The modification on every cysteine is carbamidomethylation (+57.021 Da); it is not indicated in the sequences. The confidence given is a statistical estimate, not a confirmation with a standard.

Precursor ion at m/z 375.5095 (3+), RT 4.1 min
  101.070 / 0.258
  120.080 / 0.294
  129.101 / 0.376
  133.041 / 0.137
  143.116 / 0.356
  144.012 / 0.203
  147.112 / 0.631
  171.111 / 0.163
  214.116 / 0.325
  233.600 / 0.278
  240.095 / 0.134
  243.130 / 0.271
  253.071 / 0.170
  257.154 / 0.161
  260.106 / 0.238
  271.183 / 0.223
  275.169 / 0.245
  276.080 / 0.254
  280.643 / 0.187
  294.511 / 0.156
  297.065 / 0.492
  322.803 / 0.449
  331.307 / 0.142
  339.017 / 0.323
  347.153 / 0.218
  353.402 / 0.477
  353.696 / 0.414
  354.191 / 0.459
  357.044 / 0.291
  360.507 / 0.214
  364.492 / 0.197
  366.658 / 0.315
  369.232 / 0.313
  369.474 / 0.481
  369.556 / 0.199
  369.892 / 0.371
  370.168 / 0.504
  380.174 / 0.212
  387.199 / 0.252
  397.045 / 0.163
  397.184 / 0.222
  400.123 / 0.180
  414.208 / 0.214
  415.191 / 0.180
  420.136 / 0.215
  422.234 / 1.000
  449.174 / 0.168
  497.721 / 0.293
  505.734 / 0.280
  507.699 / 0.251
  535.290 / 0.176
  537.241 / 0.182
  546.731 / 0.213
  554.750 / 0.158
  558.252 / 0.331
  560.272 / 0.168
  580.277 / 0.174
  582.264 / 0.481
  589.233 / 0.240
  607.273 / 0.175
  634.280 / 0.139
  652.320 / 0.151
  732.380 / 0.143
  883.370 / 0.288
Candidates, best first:
#1 NKGNECFQK 0.99
Modifications: only the fixed ones; Theoretical neutral mass: 1123.5080 Da; Explained intensity: 25%; Bond coverage: 6 of 8; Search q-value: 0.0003; Protein: Stress-induced-phosphoprotein 1 (STIP1, P31948); Protein positions: 365-373; Protein's organism: Homo sapiens; Measured neutral mass: 1123.507 Da
Identified fragments:
| m/z | ion |
|---|---|
| 147.112 | y1 |
| 275.169 | y2 |
| 422.234 | y3 |
| 582.264 | y4 |
| 505.734 | y8^2 |
| 414.208 | b4 |
| 129.101 | y1-H2O |
| 347.153 | y5-H2O^2 |
| 397.184 | b4-NH3 |
| 101.070 | Q immonium |
| 120.080 | F immonium |
| 133.041 | C(cam) immonium |

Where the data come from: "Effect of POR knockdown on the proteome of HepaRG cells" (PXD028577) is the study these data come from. Source organism: Homo sapiens. The sample: strain: HepaRG; material: differentiated HepaRG cells. Digestion protease: trypsin. Note that the instrument was 6550 iFunnel Q-TOF LC/MS.